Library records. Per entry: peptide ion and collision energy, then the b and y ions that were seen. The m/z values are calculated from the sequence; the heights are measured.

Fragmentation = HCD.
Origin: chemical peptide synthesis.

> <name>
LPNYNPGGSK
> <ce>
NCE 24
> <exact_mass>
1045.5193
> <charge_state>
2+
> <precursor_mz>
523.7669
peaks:
147.113 [1] "y1";
211.144 [6] "b2";
325.187 [1] "b3";
348.188 [1] "y4";
418.698 [3] "y8++";
445.241 [7] "y5";
467.225 [100] "y9++";
488.250 [2] "b4";
559.283 [6] "y6";
602.293 [2] "b5";
722.347 [6] "y7";
813.389 [1] "b8";
836.390 [18] "y8";
900.421 [1] "b9";
933.442 [7] "y9"
//

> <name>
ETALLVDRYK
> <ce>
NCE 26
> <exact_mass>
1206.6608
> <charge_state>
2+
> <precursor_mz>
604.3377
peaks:
147.113 [6] "y1";
231.098 [12] "b2";
302.135 [40] "b3";
310.176 [5] "y2";
415.219 [24] "b4";
453.774 [13] "y7++";
466.277 [24] "y3";
489.293 [31] "y8++";
528.303 [11] "b5";
539.816 [20] "y9++";
581.304 [35] "y4";
627.371 [5] "b6";
680.373 [89] "y5";
742.398 [4] "b7";
793.457 [100] "y6";
898.499 [6] "b8";
906.541 [32] "y7";
977.578 [30] "y8";
1061.563 [7] "b9"
//

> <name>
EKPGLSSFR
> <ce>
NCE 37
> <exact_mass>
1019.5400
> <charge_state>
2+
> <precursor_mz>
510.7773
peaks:
175.119 [7] "y1";
258.145 [2] "b2";
322.187 [2] "y2";
355.198 [3] "b3";
382.208 [21] "y7++";
409.219 [3] "y3";
412.219 [1] "b4";
446.256 [2] "y8++";
496.251 [15] "y4";
525.303 [1] "b5";
609.336 [10] "y5";
666.357 [34] "y6";
763.410 [100] "y7"
//